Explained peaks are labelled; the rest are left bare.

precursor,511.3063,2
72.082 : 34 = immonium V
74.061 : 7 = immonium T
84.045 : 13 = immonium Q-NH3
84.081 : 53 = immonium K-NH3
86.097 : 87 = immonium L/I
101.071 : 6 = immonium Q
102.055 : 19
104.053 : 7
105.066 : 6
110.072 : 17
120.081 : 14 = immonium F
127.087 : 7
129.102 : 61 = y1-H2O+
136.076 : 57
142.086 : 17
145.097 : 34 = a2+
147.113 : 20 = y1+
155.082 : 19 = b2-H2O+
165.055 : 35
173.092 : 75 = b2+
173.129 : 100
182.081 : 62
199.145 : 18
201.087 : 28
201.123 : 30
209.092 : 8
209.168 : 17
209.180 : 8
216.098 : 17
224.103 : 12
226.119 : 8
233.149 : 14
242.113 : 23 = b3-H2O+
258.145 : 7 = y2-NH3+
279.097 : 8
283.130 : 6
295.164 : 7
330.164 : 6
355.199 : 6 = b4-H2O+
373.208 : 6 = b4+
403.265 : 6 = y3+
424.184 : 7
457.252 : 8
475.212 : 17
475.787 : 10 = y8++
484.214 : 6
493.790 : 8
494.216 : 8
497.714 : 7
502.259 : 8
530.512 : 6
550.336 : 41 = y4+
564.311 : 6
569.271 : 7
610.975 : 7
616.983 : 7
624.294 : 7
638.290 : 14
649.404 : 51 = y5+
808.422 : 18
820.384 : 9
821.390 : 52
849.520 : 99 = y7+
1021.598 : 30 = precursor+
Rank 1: ATSLVFKQK - 99%
Modified residues: none
Chemical formula: C47H80N12O13
Precursor mass error: +1.2 ppm
Matched intensity: 50%
Bond coverage: 6 of 8
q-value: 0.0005
Species: Homo sapiens

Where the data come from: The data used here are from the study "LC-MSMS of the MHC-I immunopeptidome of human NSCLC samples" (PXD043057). Organism of origin: Homo sapiens. The peptides went into the measurement without being digested by a protease. These spectra were measured on orbitrap.